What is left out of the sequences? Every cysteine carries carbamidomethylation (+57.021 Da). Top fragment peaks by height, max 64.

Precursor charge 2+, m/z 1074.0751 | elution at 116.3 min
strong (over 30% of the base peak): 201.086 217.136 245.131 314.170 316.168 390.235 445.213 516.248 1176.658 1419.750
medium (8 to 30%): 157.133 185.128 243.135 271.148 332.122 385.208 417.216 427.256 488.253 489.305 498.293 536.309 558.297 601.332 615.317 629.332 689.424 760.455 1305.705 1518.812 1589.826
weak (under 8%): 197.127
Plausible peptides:
* MLAELAVNEPATFASLVATAK, probability 0.99
Mods: none
Elemental formula: C96H159N23O30S
Precursor neutral mass: 2146.136 Da
Order not fixed by the main ion series: M1-L2, P10-F13, S15-L16, A18-K21
Annotation:
  157.133 int. LA-CO
  185.128 int. LA
  201.086 int. AE
  217.136 a2
  243.135 int. EL
  245.131 b2
  314.170 int. LAE
  316.168 b3
  385.208 int. AELA
  390.235 y4
  417.216 a4
  427.256 int. LAEL
  445.213 b4
  488.253 int. PATFA
  489.305 y5
  558.297 b5
  629.332 b6
  689.424 y7
  760.455 y8
  1176.658 y12
  1305.705 y13
  1419.750 y14
  1518.812 y15

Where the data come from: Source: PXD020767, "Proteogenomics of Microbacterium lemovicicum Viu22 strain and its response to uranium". The sample analysed here came from Microbacterium sp. LEw-1055. Sample conditions: strain: Viu22. The digest was prepared with trypsin. MS instrument: Q Exactive HF.